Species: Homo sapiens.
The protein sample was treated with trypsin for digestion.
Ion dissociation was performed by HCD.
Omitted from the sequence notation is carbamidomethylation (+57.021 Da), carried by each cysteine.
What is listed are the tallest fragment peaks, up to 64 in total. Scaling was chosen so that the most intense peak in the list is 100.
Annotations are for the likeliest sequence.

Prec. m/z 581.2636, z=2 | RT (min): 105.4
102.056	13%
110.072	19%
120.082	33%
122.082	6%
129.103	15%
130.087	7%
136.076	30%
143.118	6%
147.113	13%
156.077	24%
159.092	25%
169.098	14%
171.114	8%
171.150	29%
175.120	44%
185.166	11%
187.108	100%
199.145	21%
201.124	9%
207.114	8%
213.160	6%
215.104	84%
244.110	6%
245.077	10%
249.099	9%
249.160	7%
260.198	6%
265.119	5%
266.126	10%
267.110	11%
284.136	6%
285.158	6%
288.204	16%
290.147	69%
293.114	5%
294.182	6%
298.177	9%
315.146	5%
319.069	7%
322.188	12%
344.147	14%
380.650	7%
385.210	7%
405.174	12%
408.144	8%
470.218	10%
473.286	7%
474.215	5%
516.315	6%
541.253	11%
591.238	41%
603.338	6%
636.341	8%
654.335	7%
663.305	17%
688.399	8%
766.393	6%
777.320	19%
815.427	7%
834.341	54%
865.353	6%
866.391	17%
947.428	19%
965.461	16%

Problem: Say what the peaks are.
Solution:
y1 175.120
y2 290.147
y3 405.174
y5 591.238
y6 777.320
y7 834.341
y8 947.428
y8^2+ 474.215
b2 215.104
b4 385.210
y6-17^2+ 380.650
a2 187.108
internal LG-28 143.118
internal LG 171.114
internal VL-28 185.166
internal VL 213.160
internal GW 244.110
internal EN(+0.98) 245.077
immonium E 102.056
immonium W 159.092

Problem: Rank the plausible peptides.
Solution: DVLGWGEN(+0.98)DR, 0.99

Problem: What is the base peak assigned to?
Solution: m/z 187.108 is due to a2, that is, the first 2 residues (DV), charge 1+, minus CO.

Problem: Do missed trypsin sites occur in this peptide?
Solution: There are none.